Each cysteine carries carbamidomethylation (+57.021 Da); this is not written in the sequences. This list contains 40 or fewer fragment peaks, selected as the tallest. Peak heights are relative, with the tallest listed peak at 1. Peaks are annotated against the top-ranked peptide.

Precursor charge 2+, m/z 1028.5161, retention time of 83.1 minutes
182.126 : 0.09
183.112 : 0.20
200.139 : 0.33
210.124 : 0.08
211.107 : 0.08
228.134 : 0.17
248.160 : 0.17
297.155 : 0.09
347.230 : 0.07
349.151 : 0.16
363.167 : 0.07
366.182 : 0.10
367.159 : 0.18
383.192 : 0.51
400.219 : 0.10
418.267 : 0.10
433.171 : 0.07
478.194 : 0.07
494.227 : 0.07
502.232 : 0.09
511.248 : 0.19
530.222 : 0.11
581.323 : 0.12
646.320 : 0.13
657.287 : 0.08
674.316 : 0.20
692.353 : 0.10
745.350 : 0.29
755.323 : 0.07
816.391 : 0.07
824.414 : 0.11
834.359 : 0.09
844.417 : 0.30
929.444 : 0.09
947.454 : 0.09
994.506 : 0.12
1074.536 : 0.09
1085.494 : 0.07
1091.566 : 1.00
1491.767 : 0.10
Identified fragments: y2 = 248.16; y3 = 347.23; y4 = 418.27; y5 = 581.32; y7 = 824.41; y9 = 994.51; y10 = 1091.57; y14 = 1491.77; b2 = 228.13; y6-NH3 = 692.35; y10-NH3 = 1074.54; b2-H2O = 210.12; b2-NH3 = 211.11; b3-H2O = 297.16; b8-H2O = 834.36; b9-H2O = 947.45; a2 = 200.14; int(QYA) = 363.17; int(PGLD) = 383.19; int(DQYA) = 478.19; int(PGLDQ) = 511.25; int(PGLDQY) = 674.32
Peptide call: QVSSYGETLPGLDQYAVTK (prob. 99%)
Formula: C91H142N22O32; Theoretical neutral mass: 2055.0161 Da; Mass error: +0.8 ppm; Share of listed intensity explained: 64%; Cleavages seen: 9 of 18; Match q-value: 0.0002; Source protein: T-complex protein 1 subunit theta (g.20739, A0A1B6H3H4); Residues: 58-76; Neutral mass: 2055.018 Da; Residues the ladder does not order: Q1-V2, S3-Y5, G6-L9, G11-L12, D13-Q14, T18-K19

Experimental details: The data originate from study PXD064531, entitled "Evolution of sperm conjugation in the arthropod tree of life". Conditions of this sample: organism: Cuerna striata; material: spermatostyles (pooled from several males); extract: SDS-PAGE gel slice, in-gel tryptic digest; fraction: gel slice 3. The protease used was trypsin. Spectra were acquired on Orbitrap Fusion Lumos.